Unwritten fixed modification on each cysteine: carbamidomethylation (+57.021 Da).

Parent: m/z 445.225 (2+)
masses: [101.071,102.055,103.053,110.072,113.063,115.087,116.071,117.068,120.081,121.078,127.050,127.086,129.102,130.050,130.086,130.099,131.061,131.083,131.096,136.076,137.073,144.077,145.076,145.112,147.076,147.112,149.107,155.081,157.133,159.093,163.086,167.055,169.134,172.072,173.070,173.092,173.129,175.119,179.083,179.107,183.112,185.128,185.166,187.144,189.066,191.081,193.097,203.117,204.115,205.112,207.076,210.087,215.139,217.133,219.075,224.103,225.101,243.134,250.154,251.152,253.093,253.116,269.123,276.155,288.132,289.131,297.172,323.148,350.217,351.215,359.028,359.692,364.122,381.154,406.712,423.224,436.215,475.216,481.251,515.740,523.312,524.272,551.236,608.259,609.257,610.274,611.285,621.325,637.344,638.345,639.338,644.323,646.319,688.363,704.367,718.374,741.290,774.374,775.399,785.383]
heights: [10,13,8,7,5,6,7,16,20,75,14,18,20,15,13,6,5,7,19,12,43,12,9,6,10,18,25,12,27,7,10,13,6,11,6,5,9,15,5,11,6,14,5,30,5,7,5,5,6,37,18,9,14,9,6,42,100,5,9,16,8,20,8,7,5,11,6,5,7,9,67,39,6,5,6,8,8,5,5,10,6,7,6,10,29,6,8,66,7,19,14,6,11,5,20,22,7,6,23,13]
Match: NGPPTFEK
Match probability: 0.99
Mods: none
Theoretical neutral mass: 888.4341 Da
Backbone bonds with an ion: 7 of 7
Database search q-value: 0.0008
Protein match: Ribulose bisphosphate carboxylase/oxygenase activase, chloroplastic (LOC112286590, A9TBP0)
Protein positions: 378-385
Organism: Physcomitrium patens
Measured neutral mass: 888.435 Da
Residues the ladder does not order: none
Fragment ions: 147.112 (y(1)), 276.155 (y(2)), 423.224 (y(3)), 524.272 (y(4)), 621.325 (y(5)), 718.374 (y(6)), 359.692 (y(6)^2), 775.399 (y(7)), 172.072 (b(2)), 269.123 (b(3)), 129.102 (y(1)-H2O), 130.086 (y(1)-NH3), 144.077 (a(2)), 436.215 (precursor-H2O^2), 102.055 (immonium E), 120.081 (immonium F)

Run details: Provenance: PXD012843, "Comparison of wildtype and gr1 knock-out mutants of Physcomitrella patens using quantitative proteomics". Biological source: Physcomitrium patens. Digested with trypsin. Tandem mass spectra were obtained on Q Exactive by means of HCD fragmentation.